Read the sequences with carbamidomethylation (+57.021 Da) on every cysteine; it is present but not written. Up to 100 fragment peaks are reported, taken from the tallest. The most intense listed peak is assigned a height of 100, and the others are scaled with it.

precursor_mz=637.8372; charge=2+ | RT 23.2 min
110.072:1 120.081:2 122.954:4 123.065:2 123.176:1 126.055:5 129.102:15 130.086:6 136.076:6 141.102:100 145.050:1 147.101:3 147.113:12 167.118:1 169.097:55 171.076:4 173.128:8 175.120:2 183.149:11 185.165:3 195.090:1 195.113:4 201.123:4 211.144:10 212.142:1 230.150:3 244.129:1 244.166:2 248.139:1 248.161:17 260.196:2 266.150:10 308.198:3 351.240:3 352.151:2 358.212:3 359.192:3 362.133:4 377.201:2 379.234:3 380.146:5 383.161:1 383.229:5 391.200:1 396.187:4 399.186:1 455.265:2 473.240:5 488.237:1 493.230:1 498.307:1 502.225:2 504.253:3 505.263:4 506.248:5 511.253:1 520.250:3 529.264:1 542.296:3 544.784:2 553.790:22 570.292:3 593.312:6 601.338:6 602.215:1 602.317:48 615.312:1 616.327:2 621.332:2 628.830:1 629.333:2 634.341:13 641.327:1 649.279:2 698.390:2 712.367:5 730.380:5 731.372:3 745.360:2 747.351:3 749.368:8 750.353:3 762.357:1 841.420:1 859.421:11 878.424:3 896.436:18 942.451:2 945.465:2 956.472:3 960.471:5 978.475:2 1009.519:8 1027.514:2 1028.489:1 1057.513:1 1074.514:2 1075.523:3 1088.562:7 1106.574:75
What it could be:
1. APPLFDKEETK (0.99)
Modified residues: none | Chemical formula: C58H91N13O19 | Calculated monoisotopic mass: 1273.6554 Da | Precursor mass error: +3.5 ppm | Share of listed intensity explained: 78% | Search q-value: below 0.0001
Peak assignments: 141.102 -> a2 | 1106.574 -> y9 | 169.097 -> b2 | 602.317 -> y10++ | 553.790 -> y9++ | 896.436 -> y7 | 248.161 -> y2 | 129.102 -> y1-H2O | 634.341 -> y5 | 147.113 -> y1 | 183.149 -> internal PL-CO | 211.144 -> internal PL | 266.150 -> b3 | 1009.519 -> y8 | 749.368 -> y6 | 1088.562 -> y9-H2O | 601.338 -> internal PLFDK | 593.312 -> y10-H2O++ | 130.086 -> y1-NH3 | 473.240 -> internal PLFD | 506.248 -> y4 | 730.380 -> internal PLFDKE | 195.113 -> internal PP | 505.263 -> y8++ | 230.150 -> y2-H2O | 570.292 -> internal PPLFD | 359.192 -> y3-H2O | 379.234 -> b4 | 358.212 -> internal PLF | 351.240 -> a4 | 308.198 -> internal PPL | 878.424 -> y7-H2O | 120.081 -> immonium F | 1027.514 -> b9 | 616.327 -> y5-H2O | 377.201 -> y3 | 544.784 -> y9-H2O++ | 698.390 -> internal PPLFDK | 455.265 -> internal PPLF | 488.237 -> y4-H2O | 248.139 -> b3-H2O | 628.830 -> p-H2O++ | 391.200 -> internal FDK | 244.129 -> internal DK | 167.118 -> internal PP-CO | 641.327 -> b6

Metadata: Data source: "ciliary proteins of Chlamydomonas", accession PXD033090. Sample: Chlamydomonas reinhardtii. Enzyme used for proteolysis: trypsin. For these measurements the instrument was Q Exactive HF and fragmentation was done by HCD.